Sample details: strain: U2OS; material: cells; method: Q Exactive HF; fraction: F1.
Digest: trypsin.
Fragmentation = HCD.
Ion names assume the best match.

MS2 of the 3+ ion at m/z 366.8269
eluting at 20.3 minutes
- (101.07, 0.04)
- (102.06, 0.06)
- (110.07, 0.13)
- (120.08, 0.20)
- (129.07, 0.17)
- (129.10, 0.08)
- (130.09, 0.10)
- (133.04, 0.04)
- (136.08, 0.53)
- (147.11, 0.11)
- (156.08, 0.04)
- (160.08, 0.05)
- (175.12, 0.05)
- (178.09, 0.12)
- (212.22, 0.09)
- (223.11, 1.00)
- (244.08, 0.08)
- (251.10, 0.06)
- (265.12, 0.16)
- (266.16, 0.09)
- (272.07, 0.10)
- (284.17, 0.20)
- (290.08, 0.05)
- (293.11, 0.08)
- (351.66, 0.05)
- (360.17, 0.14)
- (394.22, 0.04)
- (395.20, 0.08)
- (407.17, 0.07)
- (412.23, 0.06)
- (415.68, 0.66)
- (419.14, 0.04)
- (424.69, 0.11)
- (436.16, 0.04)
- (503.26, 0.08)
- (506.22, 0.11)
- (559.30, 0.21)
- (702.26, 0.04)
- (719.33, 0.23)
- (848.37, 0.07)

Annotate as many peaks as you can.
y_1 +K	147.11
y_2 +H	284.17
y_3 +Q	412.23
y_4 +F	559.30
y_5 +C(cam)	719.33
y_5++	360.17
y_6 +E	848.37
y_6++	424.69
y_7++ +Y	506.22
b_2 +SY	251.10
y_1-H2O	129.10
y_1-NH3	130.09
y_2-H2O	266.16
y_3-H2O	394.22
y_3-NH3	395.20
y_5-NH3++	351.66
y_6-H2O++	415.68
a_2	223.11
int. YE-CO	265.12
int. EC(cam)-H2O	272.07
int. EC(cam)	290.08
int. YE	293.11
int. C(cam)FQ	436.16
immonium Q	101.07
immonium E	102.06
immonium H	110.07
immonium F	120.08
immonium C(cam)	133.04
immonium Y	136.08

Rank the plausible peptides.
{"SYEC(cam)FQHK": "confident"}

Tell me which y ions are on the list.
y1, y2, y3, y4, y5, y6 and y7.

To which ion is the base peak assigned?
Peak m/z 223.11 -> a_2: the first 2 residues (SY), charge 1+, minus CO.